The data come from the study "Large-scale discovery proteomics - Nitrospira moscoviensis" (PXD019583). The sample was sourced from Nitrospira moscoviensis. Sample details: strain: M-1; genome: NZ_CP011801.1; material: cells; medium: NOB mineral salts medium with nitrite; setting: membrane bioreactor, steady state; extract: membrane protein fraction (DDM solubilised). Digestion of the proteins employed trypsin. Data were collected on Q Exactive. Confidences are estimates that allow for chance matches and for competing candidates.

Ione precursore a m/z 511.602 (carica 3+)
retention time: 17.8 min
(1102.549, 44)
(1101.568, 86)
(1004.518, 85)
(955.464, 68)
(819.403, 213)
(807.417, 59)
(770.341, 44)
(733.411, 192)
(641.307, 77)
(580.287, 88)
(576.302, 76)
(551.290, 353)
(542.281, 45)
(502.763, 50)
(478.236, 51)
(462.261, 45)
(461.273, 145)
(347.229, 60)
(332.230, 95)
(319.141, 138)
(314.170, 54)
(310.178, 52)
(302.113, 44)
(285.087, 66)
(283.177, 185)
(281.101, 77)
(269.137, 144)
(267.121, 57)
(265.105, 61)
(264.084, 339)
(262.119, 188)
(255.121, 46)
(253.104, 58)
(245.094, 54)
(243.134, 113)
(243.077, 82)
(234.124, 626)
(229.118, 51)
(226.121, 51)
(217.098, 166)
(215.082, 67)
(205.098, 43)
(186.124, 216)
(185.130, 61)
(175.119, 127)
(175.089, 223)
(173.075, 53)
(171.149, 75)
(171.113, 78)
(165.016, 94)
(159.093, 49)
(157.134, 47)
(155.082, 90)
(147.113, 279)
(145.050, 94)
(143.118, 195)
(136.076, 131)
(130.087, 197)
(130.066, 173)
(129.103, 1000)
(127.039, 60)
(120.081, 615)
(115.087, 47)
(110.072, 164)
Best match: NFGLPGKGWDEGKK
Reliability: near certain
PTMs: none
Monoisotopic mass: 1531.7783 Da
Backbone bonds with an ion: 9 of 13
From protein: Putative Cytochrome c (NITMOv2_0731, A0A0K2G980)
Organism: Nitrospira moscoviensis
Ions assigned:
| m/z | ion |
|---|---|
| 147.113 | y1 |
| 332.230 | y3 |
| 461.273 | y4 |
| 576.302 | y5 |
| 819.403 | y7 |
| 1004.518 | y9 |
| 502.763 | y9²⁺ |
| 1101.568 | y10 |
| 551.290 | y10²⁺ |
| 262.119 | b2 |
| 319.141 | b3 |
| 129.103 | y1-H2O |
| 130.087 | y1-NH3 |
| 542.281 | y10-H2O²⁺ |
| 245.094 | b2-NH3 |
| 302.113 | b3-NH3 |
| 234.124 | a2 |
| 283.177 | internal PGK |
| 641.307 | internal PGKGWD |
| 120.081 | imm(F) |
| 159.093 | imm(W) |